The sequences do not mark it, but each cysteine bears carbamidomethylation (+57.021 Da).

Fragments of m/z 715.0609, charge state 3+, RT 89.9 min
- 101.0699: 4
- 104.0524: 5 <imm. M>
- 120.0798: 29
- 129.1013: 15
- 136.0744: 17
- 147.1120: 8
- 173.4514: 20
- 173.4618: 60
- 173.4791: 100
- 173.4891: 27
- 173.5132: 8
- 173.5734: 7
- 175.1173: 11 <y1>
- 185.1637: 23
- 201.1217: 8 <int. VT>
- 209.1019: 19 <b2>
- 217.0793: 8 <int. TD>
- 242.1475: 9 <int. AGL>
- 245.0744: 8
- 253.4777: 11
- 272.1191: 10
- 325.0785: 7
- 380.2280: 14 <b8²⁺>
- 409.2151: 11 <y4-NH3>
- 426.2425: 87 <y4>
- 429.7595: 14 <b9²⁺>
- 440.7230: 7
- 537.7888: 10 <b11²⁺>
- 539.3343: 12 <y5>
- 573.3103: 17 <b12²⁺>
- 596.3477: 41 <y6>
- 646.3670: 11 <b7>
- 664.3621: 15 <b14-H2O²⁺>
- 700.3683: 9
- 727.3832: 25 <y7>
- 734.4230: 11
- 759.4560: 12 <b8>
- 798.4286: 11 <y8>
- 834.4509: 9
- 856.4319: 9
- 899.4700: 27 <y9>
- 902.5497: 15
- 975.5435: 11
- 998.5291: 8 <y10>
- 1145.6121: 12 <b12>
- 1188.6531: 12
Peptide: AHPAGLVLVTDAVTAMGLPPGR
Match probability: 99%
Modifications: none
Elemental formula: C95H159N27O27S
Calculated mass: 2142.1619 Da
Mass error: -0.5 ppm
Intensity explained: 47%
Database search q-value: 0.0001
Protein match: N-acetylglucosamine-6-phosphate deacetylase (H4Q32_009709, A0ABQ8MTB3)
Taxon: Labeo rohita
Residues the ladder does not order: A1-H2, P3-V7, T10-D11, P19-G21

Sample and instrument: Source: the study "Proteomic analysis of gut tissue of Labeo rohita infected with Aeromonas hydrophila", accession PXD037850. The analysed material came from Labeo rohita. Sample conditions: material: intestine tissue; treatment: vehicle (PBS injection); time: 48 hours post infection. Proteins were proteolysed with trypsin. The peptide ions were fragmented by HCD; the mass spectrometer was Orbitrap Fusion.